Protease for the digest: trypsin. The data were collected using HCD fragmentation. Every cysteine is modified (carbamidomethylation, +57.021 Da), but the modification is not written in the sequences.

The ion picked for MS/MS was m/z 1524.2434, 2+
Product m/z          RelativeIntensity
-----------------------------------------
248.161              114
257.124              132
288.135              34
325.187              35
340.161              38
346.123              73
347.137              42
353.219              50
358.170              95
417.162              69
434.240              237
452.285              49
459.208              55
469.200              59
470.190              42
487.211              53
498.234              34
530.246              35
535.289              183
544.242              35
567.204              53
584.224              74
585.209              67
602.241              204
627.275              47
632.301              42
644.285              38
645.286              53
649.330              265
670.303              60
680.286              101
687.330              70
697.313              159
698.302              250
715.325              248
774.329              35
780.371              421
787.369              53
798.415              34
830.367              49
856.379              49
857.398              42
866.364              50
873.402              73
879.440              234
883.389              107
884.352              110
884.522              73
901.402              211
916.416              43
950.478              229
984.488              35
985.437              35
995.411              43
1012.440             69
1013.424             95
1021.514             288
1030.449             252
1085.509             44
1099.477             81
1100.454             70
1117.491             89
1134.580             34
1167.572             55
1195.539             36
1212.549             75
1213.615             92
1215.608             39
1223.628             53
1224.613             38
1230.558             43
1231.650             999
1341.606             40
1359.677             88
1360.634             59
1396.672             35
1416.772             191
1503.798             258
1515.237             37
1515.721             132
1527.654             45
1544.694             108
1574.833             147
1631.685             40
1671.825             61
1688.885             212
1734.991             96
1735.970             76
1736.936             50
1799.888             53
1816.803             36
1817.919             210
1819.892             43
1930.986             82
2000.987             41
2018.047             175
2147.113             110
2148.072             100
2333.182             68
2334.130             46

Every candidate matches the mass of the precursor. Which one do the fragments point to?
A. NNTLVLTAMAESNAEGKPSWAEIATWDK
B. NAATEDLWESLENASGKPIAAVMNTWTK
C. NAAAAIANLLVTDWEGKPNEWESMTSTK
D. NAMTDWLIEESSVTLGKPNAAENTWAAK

Candidate B. b and y ions with a match: 1 for A, 30 for B, 2 for C and 0 for D.

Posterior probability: 99%
Fragment annotation: 1231.650 y11 | 780.371 y6 | 1021.514 y9 | 649.330 y5 | 1503.798 y14 | 1030.449 b9 | 698.302 b7-NH3 | 715.325 b7 | 434.240 y3 | 879.440 y7 | 950.478 y8 | 1688.885 y16 | 901.402 b8 | 1817.919 y17 | 602.241 b6 | 1416.772 y13 | 535.289 y4 | 2018.047 y19 | 697.313 b7-H2O | 1574.833 y15 | 257.124 b3 | 1515.721 p-NH3^2+ | 248.161 y2 | 2147.113 y20 | 1544.694 b14 | 883.389 b8-H2O | 1013.424 b9-NH3 | 358.170 b4 | 1117.491 b10 | 1930.986 y18 | 1099.477 b10-H2O | 1212.549 b11-H2O | 584.224 b6-H2O | 346.123 internal TED | 1100.454 b10-NH3 | 687.330 a7 | 417.162 internal ATED | 1012.440 b9-H2O | 2333.182 y21 | 585.209 b6-NH3 | 469.200 b5-H2O | 459.208 internal TEDL | 1799.888 y17-H2O | 487.211 b5 | 1223.628 y22^2+ | 353.219 internal PIAA | 452.285 internal PIAAV | 1527.654 b14-NH3 | 1230.558 b11 | 470.190 b5-NH3 | 347.137 internal MNT | 632.301 y5-NH3 | 2000.987 y19-NH3 | 1341.606 b12-H2O | 340.161 b4-H2O | 1515.237 p-H2O^2+ | 544.242 internal EDLW | 1134.580 y10 | 288.135 internal TW